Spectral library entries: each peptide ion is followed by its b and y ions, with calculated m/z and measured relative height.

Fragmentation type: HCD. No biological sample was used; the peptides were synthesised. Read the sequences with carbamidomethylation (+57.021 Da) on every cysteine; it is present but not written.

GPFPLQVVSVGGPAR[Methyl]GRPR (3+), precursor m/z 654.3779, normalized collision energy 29
155.081 29 b2
175.119 1 y1
302.150 11 b3
399.203 2 b4
440.765 2 y8(2+)
469.276 4 y9(2+)
512.287 3 b5
518.810 3 y10(2+)
562.326 12 y11(2+)
611.860 27 y12(2+)
640.345 2 b6
661.394 44 y13(2+)
725.423 36 y14(2+)
739.414 2 b7
781.966 16 y15(2+)
830.492 100 y16(2+)
904.026 19 y17(2+)

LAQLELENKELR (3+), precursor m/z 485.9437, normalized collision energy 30
175.119 58 y1
185.128 42 b2
288.203 36 y2
313.187 33 b3
330.195 11 y5(2+)
417.246 100 y3
451.259 39 y7(2+)
515.780 12 y8(2+)
545.341 5 y4
555.314 17 b5
572.322 34 y9(2+)
636.351 12 y10(2+)
659.383 75 y5
671.870 27 y11(2+)
788.426 53 y6
901.510 51 y7
1030.553 55 y8
1143.637 31 y9

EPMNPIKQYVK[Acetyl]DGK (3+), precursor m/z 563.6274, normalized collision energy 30
147.113 14 y1
204.134 25 y2
227.103 3 b2
294.671 5 y5(2+)
319.161 15 y3
489.267 50 y4
504.280 28 y8(2+)
560.822 10 y9(2+)
588.335 41 y5
609.348 100 y10(2+)
666.370 21 y11(2+)
731.890 15 y12(2+)
751.398 42 y6
780.416 2 y13(2+)
879.457 24 y7
1007.552 18 y8

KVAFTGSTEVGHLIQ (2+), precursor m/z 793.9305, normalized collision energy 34
147.076 41 y1
228.171 18 b2
260.160 9 y2
299.208 14 b3
446.276 8 b4
461.237 1 b9(2+)
510.303 11 y4
547.324 5 b5
567.325 9 y5
607.812 100 b12(2+)
664.354 26 b13(2+)
691.377 4 b7
720.896 7 b14(2+)
792.425 3 b8
921.468 12 b9
983.516 3 y9
1020.536 11 b10
1040.537 5 y10
1077.557 57 b11
1141.585 7 y11
1214.616 9 b12
1359.690 7 y13

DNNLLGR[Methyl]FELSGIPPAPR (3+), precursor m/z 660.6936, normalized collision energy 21
230.077 3 b2
269.161 46 y5(2+)
325.703 1 y6(2+)
344.120 4 b3
440.262 4 y4
454.272 1 y9(2+)
457.204 6 b4
537.314 100 y5
570.288 3 b5
593.814 6 b10(2+)
637.330 6 b11(2+)
650.398 3 y6
665.841 27 b12(2+)
705.896 12 y13(2+)
707.420 9 y7
722.383 27 b13(2+)
762.438 17 y14(2+)
770.910 1 b14(2+)
794.452 9 y8
818.980 3 y15(2+)
876.002 3 y16(2+)
907.536 2 y9
1073.537 3 b9
1186.621 2 b10
1330.675 8 b12
1443.759 10 b13

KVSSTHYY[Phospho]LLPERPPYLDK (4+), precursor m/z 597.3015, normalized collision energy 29
147.113 20 y1
228.171 4 b2
262.140 14 y2
320.674 5 b6(2+)
366.700 2 y6(2+)
375.224 3 y3
402.206 2 b7(2+)
444.751 4 y7(2+)
503.282 2 b5
523.721 15 b8(2+)
552.271 4 b13(3+)
557.798 29 y9(2+)
580.263 18 b9(2+)
582.955 19 y13(3+)
614.340 6 y10(2+)
628.641 6 y14(3+)
636.805 12 b10(2+)
640.341 10 b6
662.324 5 y15(3+)
670.882 5 y11(2+)
671.327 3 b16(3+)
691.334 9 y16(3+)
709.022 4 b17(3+)
720.345 100 y17(3+)
732.393 7 y6
747.364 8 b18(3+)
753.368 83 y18(3+)
792.397 9 y12(2+)
873.929 12 y13(2+)
942.458 4 y14(2+)
992.982 2 y15(2+)
1006.487 3 b16(2+)
1046.434 2 b8
1114.589 8 y9
1159.518 2 b9
1272.602 2 b10